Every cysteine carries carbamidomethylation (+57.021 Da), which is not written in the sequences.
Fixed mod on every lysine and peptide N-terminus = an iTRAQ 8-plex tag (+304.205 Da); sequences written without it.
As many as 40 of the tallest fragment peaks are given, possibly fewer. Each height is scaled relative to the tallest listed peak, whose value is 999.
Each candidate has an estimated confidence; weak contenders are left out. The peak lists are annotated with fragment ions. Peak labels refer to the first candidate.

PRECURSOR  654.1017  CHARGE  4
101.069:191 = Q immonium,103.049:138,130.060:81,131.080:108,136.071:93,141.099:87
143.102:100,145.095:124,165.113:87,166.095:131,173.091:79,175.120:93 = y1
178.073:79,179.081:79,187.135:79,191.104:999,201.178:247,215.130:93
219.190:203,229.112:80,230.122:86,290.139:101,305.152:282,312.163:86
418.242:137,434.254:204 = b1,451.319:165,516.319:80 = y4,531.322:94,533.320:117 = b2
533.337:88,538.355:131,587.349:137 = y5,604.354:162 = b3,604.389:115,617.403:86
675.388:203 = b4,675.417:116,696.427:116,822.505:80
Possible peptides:
#1 EVAAFAQFGSDLDAATQALLN(deam)R (confidence 85%)
#2 something else (confidence 15%)
PTMs: deamidation on N21 | Error: +14.8 ppm | Neutral mass: 2612.378 Da

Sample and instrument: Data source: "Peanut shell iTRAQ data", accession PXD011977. Sample organism: Arachis hypogaea. Sample conditions: run type: fraction series; material: shell; extract: high-pH reversed-phase peptide fraction; itraq channels: mixed treatment conditions. Enzyme used for proteolysis: trypsin. MS used: TripleTOF 5600.